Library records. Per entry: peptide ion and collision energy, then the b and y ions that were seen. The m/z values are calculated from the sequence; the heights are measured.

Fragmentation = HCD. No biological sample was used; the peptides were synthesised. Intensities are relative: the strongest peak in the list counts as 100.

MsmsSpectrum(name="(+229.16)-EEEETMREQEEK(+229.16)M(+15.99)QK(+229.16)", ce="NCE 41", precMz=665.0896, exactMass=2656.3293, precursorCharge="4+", peaks=[
    (359.21, 35, "b(1)"),
    (376.28, 40, "y(1)"),
    (488.26, 39, "b(2)"),
    (504.33, 30, "y(2)"),
    (567.77, 16, "b(7)++"),
    (569.34, 4, "y(5)++"),
    (617.30, 58, "b(3)"),
    (632.29, 3, "b(8)++"),
    (669.66, 8, "b(12)+++"),
    (696.32, 5, "b(9)++"),
    (746.34, 100, "b(4)"),
    (760.84, 10, "b(10)++"),
    (761.36, 28, "b(14)+++"),
    (825.36, 17, "b(11)++"),
    (847.39, 45, "b(5)"),
    (978.43, 14, "b(6)"),
    (1003.99, 9, "b(12)++"),
    (1134.53, 9, "b(7)"),
    (1141.54, 64, "b(14)++")
])

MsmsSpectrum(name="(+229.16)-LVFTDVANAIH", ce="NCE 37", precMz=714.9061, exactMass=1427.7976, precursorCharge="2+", peaks=[
    (156.08, 100, "y(1)"),
    (269.16, 14, "y(2)"),
    (340.20, 4, "y(3)"),
    (343.25, 13, "b(1)"),
    (442.32, 15, "b(2)"),
    (454.24, 2, "y(4)"),
    (525.28, 1, "y(5)"),
    (589.39, 11, "b(3)"),
    (624.35, 2, "y(6)"),
    (690.44, 6, "b(4)"),
    (805.47, 55, "b(5)"),
    (904.53, 19, "b(6)"),
    (975.57, 20, "b(7)"),
    (1089.61, 17, "b(8)"),
    (1160.65, 18, "b(9)"),
    (1273.74, 4, "b(10)")
])

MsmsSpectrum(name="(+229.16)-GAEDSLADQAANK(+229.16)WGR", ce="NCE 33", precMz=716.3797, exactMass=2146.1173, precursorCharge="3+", peaks=[
    (175.12, 26, "y(1)"),
    (232.14, 12, "y(2)"),
    (287.19, 18, "b(1)"),
    (358.23, 17, "b(2)"),
    (388.24, 5, "y(4)++"),
    (418.22, 16, "y(3)"),
    (445.26, 4, "y(5)++"),
    (480.78, 6, "y(6)++"),
    (487.27, 23, "b(3)"),
    (516.30, 6, "y(7)++"),
    (580.33, 73, "y(8)++"),
    (602.30, 100, "b(4)"),
    (637.84, 6, "y(9)++"),
    (673.36, 8, "y(10)++"),
    (689.33, 78, "b(5)"),
    (729.90, 4, "y(11)++"),
    (773.42, 26, "y(12)++"),
    (802.41, 45, "b(6)"),
    (830.93, 5, "y(13)++"),
    (865.46, 7, "b(13)++"),
    (873.45, 28, "b(7)"),
    (889.52, 11, "y(5)"),
    (895.46, 4, "y(14)++"),
    (930.97, 3, "y(15)++"),
    (960.56, 21, "y(6)"),
    (987.01, 18, "b(15)++"),
    (988.48, 90, "b(8)"),
    (1031.59, 16, "y(7)"),
    (1116.54, 9, "b(9)"),
    (1159.65, 15, "y(8)"),
    (1187.57, 7, "b(10)"),
    (1274.68, 14, "y(9)"),
    (1345.72, 14, "y(10)"),
    (1372.65, 6, "b(12)"),
    (1458.80, 2, "y(11)"),
    (1545.83, 3, "y(12)"),
    (1660.86, 2, "y(13)")
])

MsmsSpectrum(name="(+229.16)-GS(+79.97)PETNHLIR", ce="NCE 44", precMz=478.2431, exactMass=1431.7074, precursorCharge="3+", peaks=[
    (175.12, 100, "y(1)"),
    (269.68, 20, "y(4)++"),
    (287.19, 31, "b(1)"),
    (288.20, 46, "y(2)"),
    (326.70, 3, "y(5)++"),
    (401.29, 67, "y(3)"),
    (454.19, 18, "b(2)"),
    (538.35, 33, "y(4)"),
    (652.39, 15, "y(5)"),
    (680.29, 5, "b(4)"),
    (753.44, 16, "y(6)"),
    (882.48, 5, "y(7)")
])

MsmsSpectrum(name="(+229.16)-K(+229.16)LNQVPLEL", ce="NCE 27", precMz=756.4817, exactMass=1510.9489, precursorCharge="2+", peaks=[
    (261.14, 4, "y(2)"),
    (374.23, 1, "y(3)"),
    (471.28, 52, "y(4)"),
    (471.81, 14, "b(4)++"),
    (521.34, 100, "b(5)++"),
    (569.87, 5, "b(6)++"),
    (570.35, 4, "y(5)"),
    (587.43, 2, "b(1)"),
    (626.41, 34, "b(7)++"),
    (690.93, 73, "b(8)++"),
    (700.51, 1, "b(2)"),
    (814.56, 2, "b(3)"),
    (942.61, 5, "b(4)"),
    (1041.68, 37, "b(5)")
])

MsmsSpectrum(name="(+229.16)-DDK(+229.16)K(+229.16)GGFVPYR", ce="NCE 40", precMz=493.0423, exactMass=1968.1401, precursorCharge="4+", peaks=[
    (175.12, 100, "y(1)"),
    (338.18, 6, "y(2)"),
    (345.20, 19, "b(1)"),
    (392.25, 4, "b(4)+++"),
    (409.24, 4, "b(3)++"),
    (411.26, 2, "b(5)+++"),
    (430.27, 26, "b(6)+++"),
    (435.24, 31, "y(3)"),
    (460.22, 30, "b(2)"),
    (479.29, 85, "b(7)+++"),
    (503.98, 17, "y(9)+++"),
    (512.31, 46, "b(8)+++"),
    (534.30, 6, "y(4)"),
    (542.32, 11, "y(10)+++"),
    (544.66, 2, "b(9)+++"),
    (576.84, 4, "y(8)++"),
    (599.02, 13, "b(10)+++"),
    (644.90, 4, "b(6)++"),
    (681.37, 2, "y(5)"),
    (718.43, 9, "b(7)++"),
    (738.39, 4, "y(6)"),
    (767.96, 4, "b(8)++"),
    (795.41, 9, "y(7)")
])

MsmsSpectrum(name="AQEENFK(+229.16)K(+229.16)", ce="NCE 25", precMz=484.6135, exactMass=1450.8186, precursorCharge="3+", peaks=[
    (200.10, 24, "b(2)"),
    (329.15, 4, "b(3)"),
    (367.27, 12, "y(2)++"),
    (376.28, 23, "y(1)"),
    (440.80, 11, "y(3)++"),
    (497.83, 19, "y(4)++"),
    (538.78, 1, "b(7)++"),
    (562.35, 29, "y(5)++"),
    (626.87, 100, "y(6)++")
])

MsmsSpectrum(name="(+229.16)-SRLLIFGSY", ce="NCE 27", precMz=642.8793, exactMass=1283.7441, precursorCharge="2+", peaks=[
    (182.08, 31, "y(1)"),
    (269.11, 24, "y(2)"),
    (326.13, 11, "y(3)"),
    (350.24, 9, "b(4)++"),
    (406.78, 29, "b(5)++"),
    (473.20, 20, "y(4)"),
    (473.30, 4, "b(2)"),
    (480.32, 40, "b(6)++"),
    (508.83, 40, "b(7)++"),
    (552.34, 100, "b(8)++"),
    (586.29, 4, "y(5)"),
    (699.47, 9, "b(4)"),
    (812.56, 35, "b(5)"),
    (959.62, 24, "b(6)"),
    (1016.65, 24, "b(7)"),
    (1103.68, 13, "b(8)")
])

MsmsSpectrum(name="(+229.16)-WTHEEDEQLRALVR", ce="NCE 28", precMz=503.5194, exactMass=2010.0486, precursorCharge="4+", peaks=[
    (175.12, 13, "y(1)"),
    (274.19, 3, "y(2)"),
    (307.71, 2, "y(5)++"),
    (327.68, 51, "b(3)++"),
    (364.25, 4, "y(6)++"),
    (387.27, 3, "y(3)"),
    (392.20, 43, "b(4)++"),
    (416.25, 6, "b(1)"),
    (428.28, 15, "y(7)++"),
    (453.24, 1, "y(11)+++"),
    (456.72, 14, "b(5)++"),
    (458.31, 9, "y(4)"),
    (492.80, 42, "y(8)++"),
    (498.93, 25, "y(12)+++"),
    (514.24, 30, "b(6)++"),
    (517.30, 40, "b(2)"),
    (518.59, 6, "b(10)+++"),
    (532.61, 3, "y(13)+++"),
    (542.27, 5, "b(11)+++"),
    (550.31, 35, "y(9)++"),
    (578.76, 9, "b(7)++"),
    (579.96, 8, "b(12)+++"),
    (612.99, 4, "b(13)+++"),
    (614.84, 80, "y(10)++"),
    (642.79, 6, "b(8)++"),
    (654.36, 12, "b(3)"),
    (679.36, 100, "y(11)++"),
    (747.89, 3, "y(12)++"),
    (798.41, 2, "y(13)++"),
    (869.44, 3, "b(12)++")
])

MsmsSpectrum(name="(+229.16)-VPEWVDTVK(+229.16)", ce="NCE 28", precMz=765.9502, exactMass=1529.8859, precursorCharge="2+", peaks=[
    (329.24, 100, "b(1)"),
    (376.28, 16, "y(1)"),
    (426.29, 1, "b(2)"),
    (475.34, 5, "y(2)"),
    (555.33, 7, "b(3)"),
    (576.39, 24, "y(3)"),
    (601.83, 16, "y(8)++"),
    (691.42, 10, "y(4)"),
    (741.41, 4, "b(4)"),
    (790.49, 7, "y(5)"),
    (840.48, 4, "b(5)"),
    (955.51, 12, "b(6)"),
    (976.57, 7, "y(6)"),
    (1105.61, 1, "y(7)"),
    (1155.62, 2, "b(8)"),
    (1202.66, 64, "y(8)")
])

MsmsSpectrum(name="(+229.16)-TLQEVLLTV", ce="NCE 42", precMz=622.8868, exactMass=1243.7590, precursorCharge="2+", peaks=[
    (118.09, 3, "y(1)"),
    (219.13, 18, "y(2)"),
    (331.22, 8, "b(1)"),
    (332.22, 1, "y(3)"),
    (444.30, 17, "b(2)"),
    (445.30, 2, "y(4)"),
    (544.37, 3, "y(5)"),
    (572.36, 26, "b(3)"),
    (673.41, 15, "y(6)"),
    (701.40, 100, "b(4)"),
    (800.47, 55, "b(5)"),
    (801.47, 16, "y(7)"),
    (913.56, 17, "b(6)"),
    (914.56, 5, "y(8)")
])

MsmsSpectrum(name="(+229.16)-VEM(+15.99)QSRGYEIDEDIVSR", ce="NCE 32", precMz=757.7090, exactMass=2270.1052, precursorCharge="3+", peaks=[
    (175.12, 29, "y(1)"),
    (329.24, 14, "b(1)"),
    (458.28, 14, "b(2)"),
    (474.30, 100, "y(4)"),
    (589.33, 14, "y(5)"),
    (718.37, 57, "y(6)"),
    (777.38, 43, "b(11)++"),
    (833.40, 14, "y(7)"),
    (899.41, 57, "b(13)++"),
    (946.48, 14, "y(8)")
])